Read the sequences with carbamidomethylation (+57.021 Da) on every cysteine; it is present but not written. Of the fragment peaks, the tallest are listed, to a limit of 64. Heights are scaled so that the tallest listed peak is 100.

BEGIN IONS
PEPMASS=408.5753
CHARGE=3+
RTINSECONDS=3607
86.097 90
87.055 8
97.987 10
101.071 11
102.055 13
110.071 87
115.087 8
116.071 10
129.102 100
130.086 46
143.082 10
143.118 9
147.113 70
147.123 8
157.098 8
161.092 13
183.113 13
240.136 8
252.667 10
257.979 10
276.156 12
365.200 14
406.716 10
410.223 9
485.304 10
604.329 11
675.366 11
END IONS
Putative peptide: KAVLHATNLEK
Confidence: near certain
Competing matches: -
PTMs: none
Molecular formula: C54H94N16O16
Mass error: +0.6 ppm
Bond coverage: 5 of 10
Protein's organism: Caenorhabditis elegans
Precursor neutral mass: 1222.704 Da
Peak assignments:
y1 147.113
y2 276.156
y5 604.329
y6 675.366
y7(2+) 406.716
y1-18 129.102
y1-17 130.086
b2-17 183.113
imm L/I 86.097
imm N 87.055
imm E 102.055
imm H 110.071

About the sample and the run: Taxon: Caenorhabditis elegans. Sample conditions: material: whole animals, neuronal proteins labelled by TurboID; genotype: pan-neuronal pkc-1(A160E) gain of function; pan-neuronal TurboID; time: young adult; extract: streptavidin-enriched proteins, total peptides. Digested with trypsin. Setup: Q Exactive HF, HCD.